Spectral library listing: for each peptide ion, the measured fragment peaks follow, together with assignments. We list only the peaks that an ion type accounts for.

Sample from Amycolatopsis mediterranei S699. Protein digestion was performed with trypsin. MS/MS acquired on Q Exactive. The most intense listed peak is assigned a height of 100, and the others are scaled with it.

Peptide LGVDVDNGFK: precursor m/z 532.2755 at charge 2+
Mz=950.457, abundance=35, ann=y9
Mz=893.435, abundance=11, ann=y8
Mz=794.367, abundance=50, ann=y7
Mz=777.336, abundance=3, ann=y7-NH3
Mz=679.340, abundance=22, ann=y6
Mz=580.272, abundance=14, ann=y5
Mz=465.245, abundance=14, ann=y4
Mz=385.208, abundance=6, ann=b4
Mz=351.202, abundance=7, ann=y3
Mz=294.181, abundance=4, ann=y2
Mz=272.123, abundance=5, ann=int(GVD)
Mz=270.182, abundance=5, ann=b3
Mz=242.187, abundance=6, ann=a3
Mz=215.102, abundance=8, ann=int(VD)
Mz=187.107, abundance=7, ann=int(VD-CO)
Mz=171.113, abundance=22, ann=b2
Mz=147.113, abundance=6, ann=y1
Mz=143.118, abundance=16, ann=a2
Mz=129.102, abundance=17, ann=y1-H2O
Mz=120.081, abundance=11, ann=Imm-F
Mz=86.097, abundance=100, ann=Imm-L/I
Mz=84.081, abundance=5, ann=Imm-K-NH3
Est. probability: 99%

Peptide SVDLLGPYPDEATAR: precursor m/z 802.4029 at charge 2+
Mz=1189.579, abundance=20, ann=y11
Mz=1076.498, abundance=100, ann=y10
Mz=1059.464, abundance=3, ann=y10-NH3
Mz=1058.480, abundance=1, ann=y10-H2O
Mz=1019.477, abundance=51, ann=y9
Mz=922.421, abundance=4, ann=y8
Mz=759.359, abundance=22, ann=y7
Mz=567.309, abundance=3, ann=b6-H2O
Mz=547.280, abundance=11, ann=y5
Mz=538.752, abundance=3, ann=y10^2
Mz=528.302, abundance=4, ann=b5
Mz=500.304, abundance=4, ann=a5
Mz=418.240, abundance=4, ann=y4
Mz=415.217, abundance=22, ann=b4
Mz=397.208, abundance=6, ann=b4-H2O
Mz=387.222, abundance=12, ann=a4
Mz=342.202, abundance=4, ann=int(DLL)
Mz=302.134, abundance=54, ann=b3
Mz=229.118, abundance=10, ann=int(DL)
Mz=227.175, abundance=4, ann=int(LL)
Mz=201.122, abundance=8, ann=int(DL-CO)
Mz=187.107, abundance=10, ann=b2
Mz=175.118, abundance=4, ann=y1
Mz=159.112, abundance=9, ann=a2
Mz=136.075, abundance=11, ann=Imm-Y
Est. probability: 99%

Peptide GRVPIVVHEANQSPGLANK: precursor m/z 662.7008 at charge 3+
Mz=999.524, abundance=55, ann=y10
Mz=771.407, abundance=37, ann=b15^2
Mz=721.470, abundance=100, ann=b7
Mz=694.367, abundance=43, ann=b13^2
Mz=693.472, abundance=39, ann=a7
Mz=686.378, abundance=40, ann=y7
Mz=685.371, abundance=28, ann=b13-H2O^2
Mz=650.860, abundance=40, ann=b12^2
Mz=622.400, abundance=62, ann=b6
Mz=599.351, abundance=66, ann=y6
Mz=586.828, abundance=30, ann=b11^2
Mz=494.289, abundance=69, ann=b9^2
Mz=429.769, abundance=71, ann=b8^2
Mz=332.192, abundance=43, ann=y3
Mz=261.156, abundance=45, ann=y2
Mz=244.131, abundance=35, ann=y2-NH3
Mz=243.135, abundance=42, ann=y5-NH3^2
Est. probability: 99%